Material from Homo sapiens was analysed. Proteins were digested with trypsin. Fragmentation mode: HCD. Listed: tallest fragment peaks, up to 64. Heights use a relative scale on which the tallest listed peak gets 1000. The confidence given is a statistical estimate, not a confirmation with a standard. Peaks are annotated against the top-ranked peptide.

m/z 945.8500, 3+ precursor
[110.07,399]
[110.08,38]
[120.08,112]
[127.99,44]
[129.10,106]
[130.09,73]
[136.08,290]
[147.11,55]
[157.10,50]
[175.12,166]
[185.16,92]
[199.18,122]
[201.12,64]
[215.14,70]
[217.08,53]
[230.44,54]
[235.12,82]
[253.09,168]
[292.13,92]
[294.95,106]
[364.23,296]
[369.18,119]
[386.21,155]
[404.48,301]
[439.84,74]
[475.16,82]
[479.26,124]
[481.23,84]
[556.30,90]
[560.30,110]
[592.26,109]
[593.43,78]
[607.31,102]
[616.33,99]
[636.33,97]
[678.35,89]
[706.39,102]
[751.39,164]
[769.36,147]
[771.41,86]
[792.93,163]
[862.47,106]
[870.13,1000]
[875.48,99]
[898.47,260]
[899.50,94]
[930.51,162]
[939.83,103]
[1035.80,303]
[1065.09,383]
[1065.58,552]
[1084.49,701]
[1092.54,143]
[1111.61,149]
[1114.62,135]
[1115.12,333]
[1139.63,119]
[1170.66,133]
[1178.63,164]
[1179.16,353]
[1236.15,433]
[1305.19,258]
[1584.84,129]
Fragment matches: [(175.12, "y1 +R"), (898.47, "y7"), (1139.63, "y9 +QL"), (1584.84, "y13"), (792.93, "y13^2"), (930.51, "y15^2 +QF"), (1065.09, "y18^2 +GVI"), (1114.62, "y19^2 +V"), (1178.63, "y20^2 +Q"), (1236.15, "y21^2 +D"), (870.13, "y22^3 +H"), (364.23, "b3 +LLH"), (479.26, "b4 +D"), (607.31, "b5 +Q"), (706.39, "b6 +V"), (862.47, "b8 +GV"), (199.18, "a2"), (939.83, "p-17^3"), (110.07, "imm(H)"), (120.08, "imm(F)"), (136.08, "imm(Y)"), (1115.12, "y19^2 M+1")]
Likeliest peptide: LLHDQVGVIQFGPYKQLFLQTYAR at M+1 (strong)
Explained intensity: 47% | Species: Homo sapiens | Neutral mass: 2834.528 Da (M+1 peak)